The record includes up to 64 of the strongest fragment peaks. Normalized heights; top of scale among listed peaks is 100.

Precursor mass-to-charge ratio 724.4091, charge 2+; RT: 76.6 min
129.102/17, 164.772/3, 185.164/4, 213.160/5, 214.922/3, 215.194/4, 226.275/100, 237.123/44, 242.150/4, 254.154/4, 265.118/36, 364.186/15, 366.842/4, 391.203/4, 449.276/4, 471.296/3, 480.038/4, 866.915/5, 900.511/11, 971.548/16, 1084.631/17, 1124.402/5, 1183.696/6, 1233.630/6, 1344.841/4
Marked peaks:
900.511	y9
971.548	y10
1084.631	y11
1183.696	y12
265.118	b2
364.186	b3
237.123	a2
185.164	internal VL-CO
213.160	internal VL
Sequences that fit:
* TYVLANTVVGSVKP: 90%
Mods: none
Intensity explained: 47%
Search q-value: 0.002
Taxon: Chlamydomonas reinhardtii
Measured neutral mass: 1446.804 Da
Order not fixed by the main ion series: T1-Y2, N6-P14

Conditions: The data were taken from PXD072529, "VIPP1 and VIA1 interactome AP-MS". Species in the dataset: Synechocystis sp. PCC 6803 and Chlamydomonas reinhardtii. Conditions of this sample: extract: co-immunoprecipitation eluate, in-gel trypsin digest. Peptides were generated by digestion with trypsin. Fragmentation: HCD.